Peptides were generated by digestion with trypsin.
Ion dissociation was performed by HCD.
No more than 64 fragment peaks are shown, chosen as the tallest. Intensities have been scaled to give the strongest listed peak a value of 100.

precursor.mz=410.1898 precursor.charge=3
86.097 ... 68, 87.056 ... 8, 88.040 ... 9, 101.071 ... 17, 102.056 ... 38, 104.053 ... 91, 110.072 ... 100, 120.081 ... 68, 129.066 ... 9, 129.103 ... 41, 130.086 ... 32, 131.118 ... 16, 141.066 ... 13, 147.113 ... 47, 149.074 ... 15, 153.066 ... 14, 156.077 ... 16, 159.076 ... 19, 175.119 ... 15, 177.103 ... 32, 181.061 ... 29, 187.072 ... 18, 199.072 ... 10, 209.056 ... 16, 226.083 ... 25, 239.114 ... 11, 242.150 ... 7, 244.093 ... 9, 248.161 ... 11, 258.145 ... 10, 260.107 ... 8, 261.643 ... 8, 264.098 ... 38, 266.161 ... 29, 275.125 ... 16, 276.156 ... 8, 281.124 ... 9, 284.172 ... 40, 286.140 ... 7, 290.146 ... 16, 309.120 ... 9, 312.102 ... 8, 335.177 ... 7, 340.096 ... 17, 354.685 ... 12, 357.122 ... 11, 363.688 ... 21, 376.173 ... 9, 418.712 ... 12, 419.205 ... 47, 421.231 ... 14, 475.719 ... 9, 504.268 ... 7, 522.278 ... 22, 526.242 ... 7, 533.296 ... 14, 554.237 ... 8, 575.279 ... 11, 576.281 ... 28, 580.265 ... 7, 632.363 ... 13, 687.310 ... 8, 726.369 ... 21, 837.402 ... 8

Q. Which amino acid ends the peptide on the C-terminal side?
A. Lysine (K).

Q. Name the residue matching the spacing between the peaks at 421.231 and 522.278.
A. The residue mass of threonine (T) is 101.048, which matches the gap of 101.047.

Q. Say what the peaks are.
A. 147.11 -> y1 +K | 284.17 -> y2 +H | 421.23 -> y3 +H | 522.28 -> y4 +T | 261.64 -> y4(2+) | 335.18 -> y5(2+) +F | 726.37 -> y6 +G | 363.69 -> y6(2+) | 244.09 -> b2 +EN | 129.10 -> y1-H2O | 130.09 -> y1-NH3 | 266.16 -> y2-H2O | 504.27 -> y4-H2O | 354.69 -> y6-H2O(2+) | 837.40 -> y7-NH3 | 418.71 -> y7-H2O(2+) | 419.21 -> y7-NH3(2+) | 226.08 -> b2-H2O | 357.12 -> b3-H2O | 102.06 -> a1 | 239.11 -> internal TH | 260.11 -> internal MQ | 275.13 -> internal HH | 376.17 -> internal THH | 87.06 -> immonium N | 101.07 -> immonium Q | 104.05 -> immonium M | 110.07 -> immonium H | 120.08 -> immonium F

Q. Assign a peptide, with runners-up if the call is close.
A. ENMQGFTHHK
ID confidence: very high
Other candidates: n/a

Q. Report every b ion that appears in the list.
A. b2.

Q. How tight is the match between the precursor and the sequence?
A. The calculated m/z is 410.1891, so the error is +1.7 ppm.